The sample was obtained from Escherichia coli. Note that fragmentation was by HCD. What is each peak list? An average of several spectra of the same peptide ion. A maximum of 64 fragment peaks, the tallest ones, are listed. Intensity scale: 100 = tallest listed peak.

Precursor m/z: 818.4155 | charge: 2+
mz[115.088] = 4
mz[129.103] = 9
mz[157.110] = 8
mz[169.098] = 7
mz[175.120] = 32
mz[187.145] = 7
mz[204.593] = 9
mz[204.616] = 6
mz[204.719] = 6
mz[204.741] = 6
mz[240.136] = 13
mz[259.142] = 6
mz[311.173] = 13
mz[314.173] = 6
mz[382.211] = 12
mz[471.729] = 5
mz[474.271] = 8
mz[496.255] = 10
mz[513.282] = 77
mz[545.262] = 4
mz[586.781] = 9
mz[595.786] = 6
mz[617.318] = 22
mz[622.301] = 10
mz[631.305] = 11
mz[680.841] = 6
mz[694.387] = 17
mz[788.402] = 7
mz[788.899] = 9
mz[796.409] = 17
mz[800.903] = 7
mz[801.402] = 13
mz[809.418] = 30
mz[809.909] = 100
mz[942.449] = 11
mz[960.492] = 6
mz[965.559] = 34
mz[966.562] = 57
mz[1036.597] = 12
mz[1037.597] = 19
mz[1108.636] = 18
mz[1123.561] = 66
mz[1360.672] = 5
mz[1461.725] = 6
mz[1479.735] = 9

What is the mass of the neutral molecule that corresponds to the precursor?
In daltons, 1634.816, from (m/z − 1.00728) × 2.

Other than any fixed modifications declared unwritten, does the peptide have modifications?
Modifications to report: none.

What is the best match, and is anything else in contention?
RAGLDYHEFTAVTR
Posterior probability: 0.99

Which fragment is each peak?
{"157.110": "y1-H2O", "175.120": "y1", "259.142": "y2-NH3", "471.729": "b8++", "496.255": "b5-NH3", "513.282": "b5", "545.262": "b9++", "586.781": "b10-H2O++", "595.786": "b10++", "622.301": "b11-H2O++", "631.305": "b11++", "680.841": "b12++", "694.387": "y6", "809.418": "precursor-H2O++", "809.909": "precursor-NH3++", "942.449": "b8", "960.492": "y8", "1123.561": "y9", "1360.672": "b12", "1461.725": "b13", "1479.735": "y13"}

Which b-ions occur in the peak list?
b5, b8, b9, b10, b11, b12 and b13.

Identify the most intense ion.
At m/z 809.909: precursor-NH3++, corresponding to the whole peptide after loss of ammonia.

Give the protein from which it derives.
tRNA (cytidine(34)-2'-O)-methyltransferase (trmL, P0AGJ7), residues 46 to 59.

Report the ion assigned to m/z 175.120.
The ion at m/z 175.120 is y1, corresponding to the last residue (R), charge 1+.